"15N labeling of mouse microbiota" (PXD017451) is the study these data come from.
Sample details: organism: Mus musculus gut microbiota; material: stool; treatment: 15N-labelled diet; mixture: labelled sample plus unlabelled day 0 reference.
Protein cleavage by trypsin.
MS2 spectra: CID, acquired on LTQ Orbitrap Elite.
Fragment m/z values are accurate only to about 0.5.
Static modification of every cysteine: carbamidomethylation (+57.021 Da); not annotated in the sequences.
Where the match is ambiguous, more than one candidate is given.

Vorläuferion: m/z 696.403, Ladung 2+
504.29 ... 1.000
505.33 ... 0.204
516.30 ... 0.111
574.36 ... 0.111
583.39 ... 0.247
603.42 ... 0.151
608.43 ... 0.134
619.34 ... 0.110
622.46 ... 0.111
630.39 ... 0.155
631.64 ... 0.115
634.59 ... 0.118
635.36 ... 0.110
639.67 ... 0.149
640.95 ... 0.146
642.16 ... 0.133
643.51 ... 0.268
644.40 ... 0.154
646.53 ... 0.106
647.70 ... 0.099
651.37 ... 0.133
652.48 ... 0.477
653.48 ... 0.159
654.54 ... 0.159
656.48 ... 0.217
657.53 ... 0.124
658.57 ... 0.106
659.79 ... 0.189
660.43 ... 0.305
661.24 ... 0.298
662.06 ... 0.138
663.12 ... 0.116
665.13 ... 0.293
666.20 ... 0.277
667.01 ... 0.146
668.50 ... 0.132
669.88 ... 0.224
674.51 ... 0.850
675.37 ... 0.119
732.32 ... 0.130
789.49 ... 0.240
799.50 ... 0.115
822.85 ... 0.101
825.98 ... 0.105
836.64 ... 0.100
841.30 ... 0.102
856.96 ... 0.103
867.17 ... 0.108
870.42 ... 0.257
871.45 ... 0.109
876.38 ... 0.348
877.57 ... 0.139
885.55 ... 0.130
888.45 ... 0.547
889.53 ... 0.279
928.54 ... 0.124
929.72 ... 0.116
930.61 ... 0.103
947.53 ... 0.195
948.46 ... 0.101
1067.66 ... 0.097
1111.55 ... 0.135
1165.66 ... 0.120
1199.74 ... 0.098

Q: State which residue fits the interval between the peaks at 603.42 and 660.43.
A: Taking the difference yields 57.01, in agreement with glycine (G), residue mass 57.02.

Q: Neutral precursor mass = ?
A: Computed: 1390.791 Da. Method: (m/z − 1.00728) × 2.

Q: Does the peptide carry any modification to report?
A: None to report.

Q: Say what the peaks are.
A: 504.29: y4; 505.33: y4 13C; 516.30: b5; 583.39: y11^2; 603.42: y5; 660.43: y6; 732.32: b7; 789.49: y7; 876.38: y8; 877.57: y8 13C; 888.45: b9; 889.53: b9 13C; 947.53: y9; 948.46: y9 13C; 1165.66: y11

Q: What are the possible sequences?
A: ILFAASEGVPFIK, firm

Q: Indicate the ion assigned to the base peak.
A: The ion at m/z 504.29 is y4, corresponding to the last 4 residues (PFIK), charge 1+.

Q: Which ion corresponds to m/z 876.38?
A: The ion y8 gives the peak at m/z 876.38; it corresponds to the last 8 residues (SEGVPFIK), charge 1+.